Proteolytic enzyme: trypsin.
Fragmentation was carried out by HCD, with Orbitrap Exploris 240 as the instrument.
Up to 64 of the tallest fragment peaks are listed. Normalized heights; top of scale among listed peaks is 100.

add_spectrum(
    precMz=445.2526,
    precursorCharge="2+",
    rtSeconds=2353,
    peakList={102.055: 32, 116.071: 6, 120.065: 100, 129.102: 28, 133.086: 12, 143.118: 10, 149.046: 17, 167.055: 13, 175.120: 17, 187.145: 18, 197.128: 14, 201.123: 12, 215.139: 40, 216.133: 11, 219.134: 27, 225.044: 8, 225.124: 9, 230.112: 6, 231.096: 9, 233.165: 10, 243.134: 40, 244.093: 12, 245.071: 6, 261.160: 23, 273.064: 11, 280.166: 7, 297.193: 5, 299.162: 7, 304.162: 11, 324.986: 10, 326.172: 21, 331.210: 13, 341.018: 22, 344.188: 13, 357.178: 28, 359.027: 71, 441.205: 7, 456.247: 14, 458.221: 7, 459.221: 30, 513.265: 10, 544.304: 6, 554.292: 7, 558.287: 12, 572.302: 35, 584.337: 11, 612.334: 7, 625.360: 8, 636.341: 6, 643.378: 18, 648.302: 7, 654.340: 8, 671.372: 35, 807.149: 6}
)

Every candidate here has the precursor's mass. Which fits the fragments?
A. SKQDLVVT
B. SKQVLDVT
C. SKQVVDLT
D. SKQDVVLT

The answer is A, SKQDLVVT.

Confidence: near certain, 99%
Ions assigned: y1 (120.065), b5 (572.302), b6 (671.372), y1-H2O (102.055), b4 (459.221), int. QDL (357.178), y2 (219.134), a6 (643.378), int. QDLV (456.247), b3 (344.188), y2-H2O (201.123), b2 (216.133), b6-NH3 (654.340), b5-H2O (554.292), b4-H2O (441.205), a5 (544.304), b4++ (230.112)